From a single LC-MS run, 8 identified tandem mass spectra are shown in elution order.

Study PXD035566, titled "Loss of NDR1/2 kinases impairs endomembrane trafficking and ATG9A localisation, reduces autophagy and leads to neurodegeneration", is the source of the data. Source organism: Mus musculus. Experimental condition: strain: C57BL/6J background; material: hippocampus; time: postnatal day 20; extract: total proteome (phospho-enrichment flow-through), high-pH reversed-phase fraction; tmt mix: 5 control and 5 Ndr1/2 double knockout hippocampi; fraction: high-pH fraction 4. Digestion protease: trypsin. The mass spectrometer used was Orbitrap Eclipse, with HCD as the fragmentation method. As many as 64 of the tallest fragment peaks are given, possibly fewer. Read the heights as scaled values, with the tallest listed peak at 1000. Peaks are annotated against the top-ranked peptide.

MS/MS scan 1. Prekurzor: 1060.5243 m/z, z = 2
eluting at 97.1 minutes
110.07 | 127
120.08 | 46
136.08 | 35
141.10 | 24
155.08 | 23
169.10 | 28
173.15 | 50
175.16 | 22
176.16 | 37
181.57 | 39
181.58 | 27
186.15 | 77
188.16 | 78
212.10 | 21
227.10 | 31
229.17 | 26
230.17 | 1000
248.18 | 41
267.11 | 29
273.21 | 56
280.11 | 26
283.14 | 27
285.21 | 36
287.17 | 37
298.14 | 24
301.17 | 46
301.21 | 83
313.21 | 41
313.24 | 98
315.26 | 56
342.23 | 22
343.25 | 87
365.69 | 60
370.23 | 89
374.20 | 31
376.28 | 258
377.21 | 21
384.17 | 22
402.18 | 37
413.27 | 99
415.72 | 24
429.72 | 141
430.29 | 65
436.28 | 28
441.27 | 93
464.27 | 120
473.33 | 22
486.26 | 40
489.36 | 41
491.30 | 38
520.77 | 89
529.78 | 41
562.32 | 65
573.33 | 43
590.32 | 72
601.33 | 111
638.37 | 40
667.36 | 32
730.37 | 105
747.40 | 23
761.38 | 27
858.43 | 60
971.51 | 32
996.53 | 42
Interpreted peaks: 120.08 [F immonium]; 136.08 [Y immonium]; 230.17 [intact tag]; 370.23 [b2-CH4SO]; 376.28 [y1]; 377.21 [b1]; 441.27 [b3-CH4SO]; 491.30 [y2]; 638.37 [y3]; 667.36 [b5-CH4SO]
Putative IDs: {"[TMT6plex]-M[Oxidation]GAPEAGM[Oxidation]AEYLFDK[TMT6plex]": "90%"}
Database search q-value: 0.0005; Organism: Mus musculus; Precursor neutral mass: 2119.034 Da

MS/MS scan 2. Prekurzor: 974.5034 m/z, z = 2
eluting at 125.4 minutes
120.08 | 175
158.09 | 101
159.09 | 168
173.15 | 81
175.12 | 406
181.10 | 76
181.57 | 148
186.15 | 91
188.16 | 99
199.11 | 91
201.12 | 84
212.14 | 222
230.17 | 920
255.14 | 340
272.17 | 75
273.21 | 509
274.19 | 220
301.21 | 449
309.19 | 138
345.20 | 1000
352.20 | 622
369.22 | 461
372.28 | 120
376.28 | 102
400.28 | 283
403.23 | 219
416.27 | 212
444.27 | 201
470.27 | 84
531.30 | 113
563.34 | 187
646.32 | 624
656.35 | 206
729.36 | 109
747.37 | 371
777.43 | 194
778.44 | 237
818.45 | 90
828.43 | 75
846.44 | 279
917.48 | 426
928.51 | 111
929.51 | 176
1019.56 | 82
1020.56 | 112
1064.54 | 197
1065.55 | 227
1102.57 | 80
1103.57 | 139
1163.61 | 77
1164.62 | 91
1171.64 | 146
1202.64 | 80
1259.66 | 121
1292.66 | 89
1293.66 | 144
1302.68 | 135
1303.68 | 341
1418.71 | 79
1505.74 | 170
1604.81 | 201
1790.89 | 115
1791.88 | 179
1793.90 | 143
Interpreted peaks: 120.08 [F immonium]; 158.09 [y1-NH3]; 159.09 [W immonium]; 175.12 [y1]; 181.10 [int(TP-H2O)]; 199.11 [int(TP)]; 201.12 [int(TV)]; 230.17 [intact tag]; 255.14 [y2-NH3]; 272.17 [y2]; 345.20 [b1]; 352.20 [y3-NH3]; 369.22 [y3]; 416.27 [a2]; 444.27 [b2]; 470.27 [y4]; 531.30 [b3]; 646.32 [b4]; 656.35 [y5]; 729.36 [b5-H2O]; 747.37 [b5]; 818.45 [a6]; 828.43 [b6-H2O]; 846.44 [b6]; 917.48 [b7]; 1064.54 [b8]; 1065.55 [b8+i]; 1102.57 [y9]; 1163.61 [b9]; 1164.62 [b9+i]; 1292.66 [b10]; 1302.68 [y11]
Putative IDs: {"[TMT6plex]-DVSDTVAFVEWTPPR": "99%"}
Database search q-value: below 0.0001; Organism: Mus musculus; Precursor neutral mass: 1946.992 Da

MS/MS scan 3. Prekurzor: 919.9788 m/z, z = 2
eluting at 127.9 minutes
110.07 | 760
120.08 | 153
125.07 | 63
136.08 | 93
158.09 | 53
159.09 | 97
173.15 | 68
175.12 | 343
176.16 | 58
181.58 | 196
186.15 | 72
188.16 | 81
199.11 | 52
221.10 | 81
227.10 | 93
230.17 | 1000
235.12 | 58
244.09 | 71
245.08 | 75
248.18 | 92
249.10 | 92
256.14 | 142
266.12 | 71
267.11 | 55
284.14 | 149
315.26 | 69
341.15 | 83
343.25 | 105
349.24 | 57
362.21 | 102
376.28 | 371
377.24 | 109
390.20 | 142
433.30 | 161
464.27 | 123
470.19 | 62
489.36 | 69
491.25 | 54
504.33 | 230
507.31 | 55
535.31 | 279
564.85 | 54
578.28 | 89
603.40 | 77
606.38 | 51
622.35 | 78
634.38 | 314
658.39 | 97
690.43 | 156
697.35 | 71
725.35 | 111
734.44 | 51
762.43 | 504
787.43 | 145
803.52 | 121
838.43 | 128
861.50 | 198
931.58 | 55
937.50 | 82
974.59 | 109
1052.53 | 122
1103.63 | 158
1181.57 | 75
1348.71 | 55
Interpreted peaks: 120.08 [F immonium]; 158.09 [y1-NH3]; 175.12 [y1]; 230.17 [intact tag]; 362.21 [a1]; 390.20 [b1]; 491.25 [b2]; 578.28 [b3]; 658.39 [y6]; 697.35 [a4]; 725.35 [b4]; 787.43 [y7]; 838.43 [b5]; 937.50 [b6]; 1052.53 [b7]; 1181.57 [b8]; 1348.71 [y12]
Putative IDs: {"[TMT6plex]-C[Carbamidomethyl]TSFLVDELGVVDR": "99%"}
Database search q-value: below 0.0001; Organism: Mus musculus; Precursor neutral mass: 1837.943 Da

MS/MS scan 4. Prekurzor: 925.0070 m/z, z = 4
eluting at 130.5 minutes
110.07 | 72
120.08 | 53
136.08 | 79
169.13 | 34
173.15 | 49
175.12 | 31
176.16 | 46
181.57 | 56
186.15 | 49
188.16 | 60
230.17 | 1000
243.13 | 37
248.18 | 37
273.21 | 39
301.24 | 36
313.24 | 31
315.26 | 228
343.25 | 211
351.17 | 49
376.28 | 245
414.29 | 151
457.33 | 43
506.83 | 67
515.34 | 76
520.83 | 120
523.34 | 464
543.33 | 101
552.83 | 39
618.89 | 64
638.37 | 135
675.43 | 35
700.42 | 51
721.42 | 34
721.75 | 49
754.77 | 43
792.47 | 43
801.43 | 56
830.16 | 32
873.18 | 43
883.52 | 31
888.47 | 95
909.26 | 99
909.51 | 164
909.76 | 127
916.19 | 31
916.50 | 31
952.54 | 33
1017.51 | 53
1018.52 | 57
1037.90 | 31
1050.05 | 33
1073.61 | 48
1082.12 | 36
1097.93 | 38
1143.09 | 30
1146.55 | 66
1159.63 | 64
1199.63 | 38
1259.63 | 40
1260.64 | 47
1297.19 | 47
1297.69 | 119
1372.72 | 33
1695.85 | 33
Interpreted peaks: 120.08 [F immonium]; 136.08 [Y immonium]; 230.17 [intact tag]; 315.26 [a1]; 343.25 [b1]; 376.28 [y1]; 414.29 [b2]; 515.34 [a3]; 523.34 [y2]; 543.33 [b3]; 552.83 [b6²⁺]; 638.37 [y3]; 801.43 [y4]; 888.47 [y5]; 1017.51 [y6]; 1018.52 [y6+i]; 1146.55 [y7]; 1259.63 [y8]; 1260.64 [y8+i]; 1297.19 [y20²⁺]; 1297.69 [y20²⁺+i]; 1372.72 [y9]
Putative IDs: {"[TMT6plex]-IAEM[Oxidation]GK[TMT6plex]PVLGENNRLEVIIEESYDFK[TMT6plex]": "99%"}
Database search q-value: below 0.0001; Precursor neutral mass: 3695.999 Da

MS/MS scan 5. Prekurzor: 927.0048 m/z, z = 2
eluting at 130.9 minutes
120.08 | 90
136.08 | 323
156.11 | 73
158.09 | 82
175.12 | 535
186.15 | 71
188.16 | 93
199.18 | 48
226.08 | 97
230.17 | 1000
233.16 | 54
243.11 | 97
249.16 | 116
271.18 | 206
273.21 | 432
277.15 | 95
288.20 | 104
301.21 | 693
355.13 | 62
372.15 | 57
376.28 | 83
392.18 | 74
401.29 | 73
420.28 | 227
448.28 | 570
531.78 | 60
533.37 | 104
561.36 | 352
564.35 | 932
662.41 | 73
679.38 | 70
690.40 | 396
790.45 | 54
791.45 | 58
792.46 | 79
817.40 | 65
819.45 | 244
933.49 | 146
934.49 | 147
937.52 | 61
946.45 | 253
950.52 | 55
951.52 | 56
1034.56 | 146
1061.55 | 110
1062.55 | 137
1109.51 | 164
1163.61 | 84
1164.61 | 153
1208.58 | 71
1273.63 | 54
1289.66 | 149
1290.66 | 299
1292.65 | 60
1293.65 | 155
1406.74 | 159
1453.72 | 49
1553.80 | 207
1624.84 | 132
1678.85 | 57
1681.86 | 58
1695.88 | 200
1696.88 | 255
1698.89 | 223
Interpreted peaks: 120.08 [F immonium]; 136.08 [Y immonium]; 158.09 [y1-NH3]; 175.12 [y1]; 230.17 [intact tag]; 243.11 [int(NQ)]; 249.16 [int(YI-CO)]; 271.18 [y2-NH3]; 273.21 [a1]; 277.15 [int(YI)]; 288.20 [y2]; 301.21 [b1]; 372.15 [int(ENQ)]; 392.18 [int(LDY)]; 401.29 [y3]; 420.28 [a2]; 448.28 [b2]; 533.37 [a3]; 561.36 [b3]; 564.35 [y4]; 662.41 [a4]; 679.38 [y5]; 690.40 [b4]; 791.45 [a5]; 792.46 [y6]; 819.45 [b5]; 933.49 [b6]; 934.49 [b6+i]; 1034.56 [y8]; 1061.55 [b7]; 1062.55 [b7+i]; 1163.61 [y9]; 1289.66 [b9]; 1292.65 [y10]
Putative IDs: {"[TMT6plex]-AFLEENQLDYIIR": "99%"}
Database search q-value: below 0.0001; Organism: Mus musculus; Precursor neutral mass: 1851.995 Da

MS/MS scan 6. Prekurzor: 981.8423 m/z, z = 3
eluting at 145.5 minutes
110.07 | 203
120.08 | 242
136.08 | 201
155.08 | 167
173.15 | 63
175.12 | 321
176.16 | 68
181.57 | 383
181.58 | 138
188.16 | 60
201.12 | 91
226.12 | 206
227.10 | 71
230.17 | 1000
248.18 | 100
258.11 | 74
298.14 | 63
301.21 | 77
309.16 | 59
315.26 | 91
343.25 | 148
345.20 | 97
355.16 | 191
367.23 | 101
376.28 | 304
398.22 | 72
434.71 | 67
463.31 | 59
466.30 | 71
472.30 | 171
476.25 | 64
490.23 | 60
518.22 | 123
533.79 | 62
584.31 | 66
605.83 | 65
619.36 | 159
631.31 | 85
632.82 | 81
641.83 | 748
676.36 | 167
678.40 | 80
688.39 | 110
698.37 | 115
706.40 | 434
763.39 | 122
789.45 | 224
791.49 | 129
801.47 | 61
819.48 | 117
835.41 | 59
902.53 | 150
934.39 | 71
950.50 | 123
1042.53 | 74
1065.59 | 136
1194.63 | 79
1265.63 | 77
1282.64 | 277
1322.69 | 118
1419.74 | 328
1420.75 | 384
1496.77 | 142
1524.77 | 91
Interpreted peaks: 136.08 [Y immonium]; 175.12 [y1]; 226.12 [int(PGA)]; 230.17 [intact tag]; 258.11 [int(GAE)]; 345.20 [b1]; 355.16 [int(EPGA)]; 476.25 [y4]; 518.22 [int(PGAEY)]; 533.79 [b7²⁺]; 584.31 [b8²⁺]; 631.31 [int(PGAEYI)]; 632.82 [b9-H2O²⁺]; 641.83 [b9²⁺]; 676.36 [y6]; 698.37 [b10²⁺]; 789.45 [y7]; 835.41 [b5-NH3]; 902.53 [y8]; 1065.59 [y9]; 1194.63 [y10]; 1265.63 [b9-NH3]; 1282.64 [b9]; 1322.69 [y12]; 1419.74 [y13]; 1420.75 [y13+i]; 1496.77 [a11]; 1524.77 [b11]
Putative IDs: {"[TMT6plex]-DRTSYTLTDLEPGAEYIISITAER": "99%"}
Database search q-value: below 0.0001; Organism: Mus musculus; Precursor neutral mass: 2942.505 Da

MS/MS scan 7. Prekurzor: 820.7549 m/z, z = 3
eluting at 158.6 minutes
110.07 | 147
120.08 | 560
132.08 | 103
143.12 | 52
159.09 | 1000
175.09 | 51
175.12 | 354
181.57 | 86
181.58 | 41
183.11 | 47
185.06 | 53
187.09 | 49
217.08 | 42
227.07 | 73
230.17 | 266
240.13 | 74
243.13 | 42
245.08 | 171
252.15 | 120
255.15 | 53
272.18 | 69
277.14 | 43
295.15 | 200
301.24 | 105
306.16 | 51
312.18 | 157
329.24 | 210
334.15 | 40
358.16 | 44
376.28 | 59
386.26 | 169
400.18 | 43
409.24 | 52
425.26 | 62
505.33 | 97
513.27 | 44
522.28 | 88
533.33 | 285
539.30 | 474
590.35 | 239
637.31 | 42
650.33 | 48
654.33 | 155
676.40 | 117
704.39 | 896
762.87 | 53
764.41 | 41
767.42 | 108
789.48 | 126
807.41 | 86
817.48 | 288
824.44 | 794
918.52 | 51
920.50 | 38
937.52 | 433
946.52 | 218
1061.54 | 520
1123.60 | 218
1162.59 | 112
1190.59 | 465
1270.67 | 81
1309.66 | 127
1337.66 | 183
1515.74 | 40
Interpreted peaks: 110.07 [H immonium]; 120.08 [F immonium]; 159.09 [W immonium]; 175.12 [y1]; 217.08 [int(ED-CO)]; 227.07 [int(ED-H2O)]; 230.17 [intact tag]; 243.13 [int(LE)]; 245.08 [int(ED)]; 295.15 [y2-NH3]; 301.24 [a1]; 306.16 [int(FW-CO)]; 312.18 [y2]; 329.24 [b1]; 334.15 [int(FW)]; 358.16 [int(LED)]; 386.26 [b2]; 400.18 [int(GLDN)]; 425.26 [y3]; 505.33 [a3]; 522.28 [y4-NH3]; 533.33 [b3]; 539.30 [y4]; 590.35 [b4]; 637.31 [y5-NH3]; 654.33 [y5]; 676.40 [a5]; 704.39 [b5]; 767.42 [y6]; 789.48 [a6]; 807.41 [y7-NH3]; 817.48 [b6]; 824.44 [y7]; 918.52 [a7]; 920.50 [y8-NH3]; 937.52 [y8]; 946.52 [b7]; 1061.54 [b8]; 1123.60 [y9]; 1162.59 [a9]; 1190.59 [b9]; 1270.67 [y10]; 1309.66 [a10]; 1337.66 [b10]
Putative IDs: {"[TMT6plex]-VGFGNLEDEFWLGLDNIHR": "99%"}
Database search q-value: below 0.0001; Organism: Mus musculus; Precursor neutral mass: 2459.243 Da

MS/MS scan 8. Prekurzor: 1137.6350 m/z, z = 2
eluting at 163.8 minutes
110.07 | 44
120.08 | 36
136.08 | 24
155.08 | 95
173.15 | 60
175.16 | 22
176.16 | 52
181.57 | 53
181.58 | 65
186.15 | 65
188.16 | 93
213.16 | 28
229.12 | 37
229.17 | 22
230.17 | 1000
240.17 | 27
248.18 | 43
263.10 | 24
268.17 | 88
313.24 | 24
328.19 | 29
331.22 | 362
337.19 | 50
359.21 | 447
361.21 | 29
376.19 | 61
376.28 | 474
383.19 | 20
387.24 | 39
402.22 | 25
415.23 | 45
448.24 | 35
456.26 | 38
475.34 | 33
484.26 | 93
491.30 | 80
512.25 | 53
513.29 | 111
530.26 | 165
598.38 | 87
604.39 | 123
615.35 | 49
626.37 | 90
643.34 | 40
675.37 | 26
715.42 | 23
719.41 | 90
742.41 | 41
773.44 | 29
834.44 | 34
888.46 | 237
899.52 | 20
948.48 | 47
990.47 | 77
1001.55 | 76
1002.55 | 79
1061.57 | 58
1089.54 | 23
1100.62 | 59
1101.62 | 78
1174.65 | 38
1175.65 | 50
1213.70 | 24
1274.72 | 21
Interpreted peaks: 120.08 [F immonium]; 155.08 [int(PG)]; 213.16 [int(LV)]; 229.12 [int(DL)]; 230.17 [intact tag]; 263.10 [int(FD)]; 268.17 [int(PGL)]; 328.19 [int(DLV)]; 331.22 [a1]; 359.21 [b1]; 376.19 [int(LFD)]; 376.28 [y1]; 415.23 [int(PGLF)]; 456.26 [b2]; 491.30 [y2]; 513.29 [b3]; 530.26 [int(PGLFD)]; 598.38 [a4]; 604.39 [y3]; 626.37 [b4]; 643.34 [int(PGLFDL)]; 719.41 [y4]; 742.41 [y11-H2O²⁺]; 773.44 [b5]; 834.44 [y5]; 888.46 [b6]; 948.48 [y6]; 1001.55 [b7]; 1002.55 [b7+i]; 1061.57 [y7]; 1100.62 [b8]; 1101.62 [b8+i]; 1174.65 [y8]; 1175.65 [y8+i]; 1213.70 [b9]
Putative IDs: {"[TMT6plex]-EPGLFDLVIINDDLDK[TMT6plex]": "99%"}
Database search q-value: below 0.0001; Organism: Mus musculus; Precursor neutral mass: 2273.255 Da